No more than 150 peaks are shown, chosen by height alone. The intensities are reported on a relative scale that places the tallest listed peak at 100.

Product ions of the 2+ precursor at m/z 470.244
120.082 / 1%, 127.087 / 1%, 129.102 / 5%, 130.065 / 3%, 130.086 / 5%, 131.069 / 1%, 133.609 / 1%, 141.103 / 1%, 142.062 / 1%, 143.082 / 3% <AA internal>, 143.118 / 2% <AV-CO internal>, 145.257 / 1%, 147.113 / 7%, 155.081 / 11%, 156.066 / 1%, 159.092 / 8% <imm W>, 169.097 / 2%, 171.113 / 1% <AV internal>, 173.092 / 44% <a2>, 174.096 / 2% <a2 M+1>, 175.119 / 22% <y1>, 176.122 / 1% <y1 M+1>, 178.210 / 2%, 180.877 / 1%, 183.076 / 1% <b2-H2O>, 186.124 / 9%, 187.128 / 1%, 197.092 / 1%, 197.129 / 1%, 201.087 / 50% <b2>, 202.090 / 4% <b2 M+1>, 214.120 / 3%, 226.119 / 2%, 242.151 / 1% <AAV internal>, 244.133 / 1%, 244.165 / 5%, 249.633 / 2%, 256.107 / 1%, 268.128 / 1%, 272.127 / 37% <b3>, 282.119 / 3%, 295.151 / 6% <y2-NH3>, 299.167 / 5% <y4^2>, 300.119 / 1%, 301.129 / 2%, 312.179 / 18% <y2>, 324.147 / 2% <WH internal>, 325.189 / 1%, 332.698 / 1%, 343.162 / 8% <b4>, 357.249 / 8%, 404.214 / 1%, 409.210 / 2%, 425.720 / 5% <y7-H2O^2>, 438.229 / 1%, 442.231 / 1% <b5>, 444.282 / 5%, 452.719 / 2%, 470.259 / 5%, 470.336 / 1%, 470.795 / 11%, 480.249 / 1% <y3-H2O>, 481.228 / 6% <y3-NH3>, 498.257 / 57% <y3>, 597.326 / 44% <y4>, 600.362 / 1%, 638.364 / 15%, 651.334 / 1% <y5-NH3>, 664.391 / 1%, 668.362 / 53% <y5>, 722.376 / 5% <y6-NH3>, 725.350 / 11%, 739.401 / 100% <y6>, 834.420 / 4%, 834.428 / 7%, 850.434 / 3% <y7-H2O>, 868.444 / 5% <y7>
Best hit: AEAAVWHR
Match confidence: 0.99
Bonds covered: 7 of 7; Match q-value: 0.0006; Protein match: Pyruvate kinase (LOC113500423, A0A7E5W8P4); Protein positions: 390-397; Taxon: Trichoplusia ni; Measured neutral mass: 938.473 Da; Termini: one end was not made by the enzyme; Order taken from the database: none

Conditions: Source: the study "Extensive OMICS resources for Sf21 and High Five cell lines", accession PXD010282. The study covers Spodoptera frugiperda and Trichoplusia ni. Recorded for this sample: strain: High Five; material: cells; extract: tryptic peptides, high pH reversed-phase prefractionated; method: MaxQuant Andromeda peak list, HCD FTMS. Protease for the digest: trypsin. Fragment peaks have been charge-reduced to 1+ wherever their charge could be determined.